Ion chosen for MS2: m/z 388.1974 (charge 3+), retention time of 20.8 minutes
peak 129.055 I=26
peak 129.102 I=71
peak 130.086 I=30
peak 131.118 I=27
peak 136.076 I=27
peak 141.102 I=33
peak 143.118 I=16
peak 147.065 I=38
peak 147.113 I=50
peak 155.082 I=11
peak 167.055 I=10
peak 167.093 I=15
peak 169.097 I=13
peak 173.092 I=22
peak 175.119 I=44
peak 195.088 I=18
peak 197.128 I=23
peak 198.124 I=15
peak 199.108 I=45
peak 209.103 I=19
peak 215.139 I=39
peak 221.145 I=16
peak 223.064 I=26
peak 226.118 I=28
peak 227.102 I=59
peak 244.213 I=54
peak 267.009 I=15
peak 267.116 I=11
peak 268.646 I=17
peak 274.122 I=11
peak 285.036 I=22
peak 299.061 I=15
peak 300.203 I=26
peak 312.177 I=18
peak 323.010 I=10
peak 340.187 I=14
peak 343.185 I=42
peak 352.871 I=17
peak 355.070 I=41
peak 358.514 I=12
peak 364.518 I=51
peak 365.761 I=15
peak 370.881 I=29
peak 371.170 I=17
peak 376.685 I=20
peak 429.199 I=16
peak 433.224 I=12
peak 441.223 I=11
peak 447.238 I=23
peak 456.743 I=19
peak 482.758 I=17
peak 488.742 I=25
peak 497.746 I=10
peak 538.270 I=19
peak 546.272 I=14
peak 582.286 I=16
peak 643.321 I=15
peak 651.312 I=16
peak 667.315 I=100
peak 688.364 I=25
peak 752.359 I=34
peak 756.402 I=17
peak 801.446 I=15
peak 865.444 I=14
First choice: APELTDNM(ox)KK (0.99)
Molecular formula: C48H83N13O18S
Theoretical neutral mass: 1161.5700 Da
Intensity explained: 28%
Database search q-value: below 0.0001
Source protein: MIT domain protein (EHI_093860, C4LYH7)
Neutral mass: 1161.570 Da
Residues whose order the peaks leave open: N7-K9
What each peak is: 129.102 = y1-H2O, 364.518 = y9 3+, 147.113 = y1, 752.359 = y6, 141.102 = a2, 130.086 = y1-NH3, 688.364 = y6-CH4SO, 488.742 = y8-H2O 2+, 376.685 = y6 2+, 268.646 = y4 2+, 651.312 = y5, 801.446 = y7-CH4SO, 546.272 = y9 2+, 865.444 = y7, 169.097 = b2, 433.224 = y7 2+, 497.746 = y8 2+

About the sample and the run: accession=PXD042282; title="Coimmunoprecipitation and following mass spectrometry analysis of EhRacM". In terms of species, the sample is from Entamoeba histolytica HM-1:IMSS. Experimental condition: strain: HM-1:IMSS; material: trophozoites; genotype: HA-EhRacM overexpression; treatment: DSP crosslinking; medium: BIS medium; extract: anti-HA co-immunoprecipitation eluate. Enzyme: trypsin. Mass spectrometer used: Orbitrap Fusion Lumos.